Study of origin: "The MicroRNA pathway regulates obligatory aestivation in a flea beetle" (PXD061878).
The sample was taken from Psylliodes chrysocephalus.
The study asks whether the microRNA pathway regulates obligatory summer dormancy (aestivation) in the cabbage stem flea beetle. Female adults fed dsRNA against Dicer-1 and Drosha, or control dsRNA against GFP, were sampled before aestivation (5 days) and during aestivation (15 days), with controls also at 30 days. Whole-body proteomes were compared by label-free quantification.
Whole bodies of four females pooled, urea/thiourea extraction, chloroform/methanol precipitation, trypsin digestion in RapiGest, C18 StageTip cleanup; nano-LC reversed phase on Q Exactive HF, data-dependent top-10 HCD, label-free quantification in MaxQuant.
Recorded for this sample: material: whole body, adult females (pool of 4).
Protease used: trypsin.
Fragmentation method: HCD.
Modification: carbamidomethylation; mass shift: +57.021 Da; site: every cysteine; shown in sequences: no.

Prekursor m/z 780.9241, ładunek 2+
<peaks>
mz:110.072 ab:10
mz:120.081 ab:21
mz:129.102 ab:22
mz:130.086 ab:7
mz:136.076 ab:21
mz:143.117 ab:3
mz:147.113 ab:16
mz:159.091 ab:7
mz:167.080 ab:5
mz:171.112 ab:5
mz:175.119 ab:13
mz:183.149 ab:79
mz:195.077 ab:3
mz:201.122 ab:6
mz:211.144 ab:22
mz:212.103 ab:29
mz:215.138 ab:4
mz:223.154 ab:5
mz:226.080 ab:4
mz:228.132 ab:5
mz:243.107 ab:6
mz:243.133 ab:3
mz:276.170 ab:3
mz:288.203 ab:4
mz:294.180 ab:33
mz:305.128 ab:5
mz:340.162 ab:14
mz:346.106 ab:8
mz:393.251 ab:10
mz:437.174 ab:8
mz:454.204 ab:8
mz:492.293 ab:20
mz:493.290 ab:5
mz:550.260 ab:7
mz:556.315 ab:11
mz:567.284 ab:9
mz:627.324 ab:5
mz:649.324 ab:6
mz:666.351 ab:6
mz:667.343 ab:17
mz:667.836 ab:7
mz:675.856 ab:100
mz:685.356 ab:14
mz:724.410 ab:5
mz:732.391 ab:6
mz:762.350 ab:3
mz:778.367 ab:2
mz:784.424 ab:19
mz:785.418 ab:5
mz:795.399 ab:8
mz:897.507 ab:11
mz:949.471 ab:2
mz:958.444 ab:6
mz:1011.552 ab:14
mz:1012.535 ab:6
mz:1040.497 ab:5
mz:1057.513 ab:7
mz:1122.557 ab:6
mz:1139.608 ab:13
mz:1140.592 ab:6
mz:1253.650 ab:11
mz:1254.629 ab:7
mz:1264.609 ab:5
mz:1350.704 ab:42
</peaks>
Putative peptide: PIPNQNLVEYVFK (99%)
Mods: none
Chemical formula: C74H113N17O20
Bond coverage: 12 of 12
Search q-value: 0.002
Species: Psylliodes chrysocephalus
Cleavage: one end was not made by the enzyme
Stretches of unproven order: none
Fragment matches: 120.081: imm(F) | 129.102: y1-18 | 130.086: y1-17 | 136.076: imm(Y) | 147.113: y1 | 183.149: a2 | 211.144: b2 | 212.103: internal PN | 228.132: internal NL | 243.107: internal NQ | 276.170: y2-18 | 294.180: y2 | 340.162: internal PNQ | 393.251: y3 | 454.204: internal PNQN | 556.315: y4 | 567.284: internal PNQNL | 627.324: y10^2 | 667.343: y5-18 | 675.856: y11^2 | 685.356: y5 | 732.391: y12^2 | 784.424: y6 | 897.507: y7 | 1011.552: y8 | 1139.608: y9 | 1253.650: y10 | 1350.704: y11